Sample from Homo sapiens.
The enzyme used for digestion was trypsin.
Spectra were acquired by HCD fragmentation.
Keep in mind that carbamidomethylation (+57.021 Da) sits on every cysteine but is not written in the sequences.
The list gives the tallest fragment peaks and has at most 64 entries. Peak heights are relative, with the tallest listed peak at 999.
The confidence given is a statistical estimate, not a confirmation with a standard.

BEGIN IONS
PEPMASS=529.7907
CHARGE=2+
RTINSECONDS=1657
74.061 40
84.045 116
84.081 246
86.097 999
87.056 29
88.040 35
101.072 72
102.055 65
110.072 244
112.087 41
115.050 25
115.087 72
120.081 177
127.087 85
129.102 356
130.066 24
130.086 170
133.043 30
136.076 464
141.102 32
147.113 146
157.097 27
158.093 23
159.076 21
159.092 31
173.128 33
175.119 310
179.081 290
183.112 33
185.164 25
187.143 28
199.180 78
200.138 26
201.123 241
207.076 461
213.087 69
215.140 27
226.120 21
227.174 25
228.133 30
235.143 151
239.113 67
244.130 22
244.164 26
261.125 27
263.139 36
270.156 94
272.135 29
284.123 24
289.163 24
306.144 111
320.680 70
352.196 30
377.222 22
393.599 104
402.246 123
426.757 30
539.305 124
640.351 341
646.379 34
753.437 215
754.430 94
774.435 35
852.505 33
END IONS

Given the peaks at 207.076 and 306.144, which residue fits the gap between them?
Between the peaks lies a gap of 99.068, matching valine (V), for which the residue mass is 99.068.

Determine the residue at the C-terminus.
Arginine, symbol R.

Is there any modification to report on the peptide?
Yes, it carries carbamylation on the N-terminus.

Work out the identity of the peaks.
175.119 y1 +R; 289.163 y2 +N; 402.246 y3 +L; 539.305 y4 +H; 270.156 y4++; 640.351 y5 +T; 320.680 y5++; 753.437 y6 +I; 377.222 y6++; 852.505 y7 +V; 426.757 y7++; 207.076 b1 +(+43.01)-Y; 306.144 b2 +V; 158.093 y1-NH3; 272.135 y2-NH3; 179.081 a1; 187.143 int IT-CO; 200.138 int LN-CO; 215.140 int IT; 228.133 int LN; 239.113 int TH; 352.196 int ITH; 74.061 imm T; 86.097 imm L/I; 87.056 imm N; 110.072 imm H; 112.087 imm R-NH3; 136.076 imm Y

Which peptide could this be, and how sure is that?
(+43.01)-YVITHLNR, probability 0.99

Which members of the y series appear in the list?
y1, y2, y3, y4, y5, y6 and y7.

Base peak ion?
m/z 86.097 is assigned as imm L/I, that is, the immonium ion of leucine or isoleucine.

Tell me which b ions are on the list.
b1 and b2.